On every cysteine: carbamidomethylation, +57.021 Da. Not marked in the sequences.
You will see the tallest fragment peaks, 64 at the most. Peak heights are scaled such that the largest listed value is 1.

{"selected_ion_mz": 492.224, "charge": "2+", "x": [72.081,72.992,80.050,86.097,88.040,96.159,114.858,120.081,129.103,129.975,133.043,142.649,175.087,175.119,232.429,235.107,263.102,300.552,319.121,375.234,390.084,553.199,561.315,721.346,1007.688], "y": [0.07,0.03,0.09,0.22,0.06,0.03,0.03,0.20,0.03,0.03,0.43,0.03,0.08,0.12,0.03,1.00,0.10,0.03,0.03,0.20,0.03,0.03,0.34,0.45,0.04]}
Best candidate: DFCWSLR - 0.98
Molecular formula: C44H62N12O12S | Calculated monoisotopic mass: 982.4331 Da | Cleavages seen: 4 of 6 | Protein: Putative GTP binding protein (NVIE_006170, A0A060HHK9) | Protein positions: 208-214 | Species: Nitrososphaera viennensis | Stretches of unproven order: D1-F2, S5-L6
Annotated peaks: [(235.11, "a(2)"), (721.35, "y(5)"), (133.04, "imm. C(cam)"), (561.32, "y(4)"), (86.10, "imm. L/I"), (120.08, "imm. F"), (375.23, "y(3)"), (175.12, "y(1)"), (263.10, "b(2)"), (88.04, "a(1)")]

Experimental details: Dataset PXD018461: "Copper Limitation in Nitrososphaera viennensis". organism=Nitrososphaera viennensis EN76. The study examines how the soil ammonia-oxidizing archaeon Nitrososphaera viennensis responds to copper limitation induced by the chelator TETA. Transcriptomics compared copper-limited and copper-replete cultures. Proteomics covered only two copper-limited cultures harvested on day 13, with no control proteomes. Recorded for this sample: strain: EN76; material: cells; treatment: copper limitation (TETA chelator); time: 13 days; extract: TRIzol protein extract. The protease used was trypsin. Which instrument? Q Exactive Plus. The peak lists were processed by MaxQuant, which moves fragments of known charge to their 1+ m/z.